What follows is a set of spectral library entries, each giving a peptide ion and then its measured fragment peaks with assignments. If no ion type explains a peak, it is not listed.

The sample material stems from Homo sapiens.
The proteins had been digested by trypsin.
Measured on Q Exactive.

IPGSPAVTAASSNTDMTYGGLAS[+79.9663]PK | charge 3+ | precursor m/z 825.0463
337.187		32 b4-H2O
355.195		27 b4
554.333		12 y6-H3PO4
595.278		12 y5
611.349		65 y7-H3PO4
622.356		49 b7
652.301		25 y6
709.328		100 y7
774.419		85 y8-H3PO4
794.443		25 b9
865.481		58 b10
872.391		93 y8
875.466		56 y9-H3PO4
934.489		39 b11-H2O
952.495		16 b11
1006.496		41 y10-H3PO4
1021.529		17 b12-H2O
1104.501		38 y10
1121.534		68 y11-H3PO4
1219.516		24 y11
ID confidence: 99%

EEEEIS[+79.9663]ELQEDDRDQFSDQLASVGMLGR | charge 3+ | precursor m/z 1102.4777
370.130		7 b3-H2O
499.165		4 b4-H2O
517.179		3 b4
533.287		14 y5
632.351		3 y6
719.393		22 y7
746.370		2 y14-NH3^2
790.421		37 y8
828.326		3 b7-H3PO4
890.434		15 y16^2
903.512		14 y9
941.413		3 b8-H3PO4
947.955		26 y17^2
1005.468		21 y18^2
1014.536		3 y10-NH3
1031.567		22 y10
1061.487		4 y19-NH3^2
1069.991		38 y19^2
1125.007		40 y20-H2O^2
1134.016		50 y20^2
1146.582		16 y11
1190.569		54 y21^2
1233.624		20 y12
1255.066		5 y22^2
1289.594		98 y23-H3PO4^2
1346.129		100 y24-H3PO4^2
1380.683		6 y13
1410.655		24 y25-H3PO4^2
ID confidence: 99%

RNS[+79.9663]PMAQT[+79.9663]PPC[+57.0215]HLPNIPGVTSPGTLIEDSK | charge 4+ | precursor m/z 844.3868
438.149		4 b3
471.251		5 y9-H2O^2
480.259		24 y9^2
523.770		4 y10^2
591.300		9 y5
605.288		6 int PPC[+57.0215]HL
611.343		2 int PGTLIE
666.248		4 b5
700.863		11 y14^2
704.379		4 y6
737.282		5 b6
769.287		6 b12^2
776.831		10 b13-H3PO4^2
805.438		4 y7
825.821		21 b13^2
862.455		16 y8
865.338		8 b7
882.383		22 b15-H3PO4^2
931.357		41 b15^2
938.921		33 b16-H3PO4^2
941.496		4 y9-H2O
948.374		66 b8-H3PO4
959.506		100 y9
987.907		57 b16^2
1015.962		16 b18-H3PO4^2
1046.542		28 y10
1064.954		25 b18^2
1147.588		42 y11
1303.671		9 y13
1400.723		17 y14
ID confidence: 99%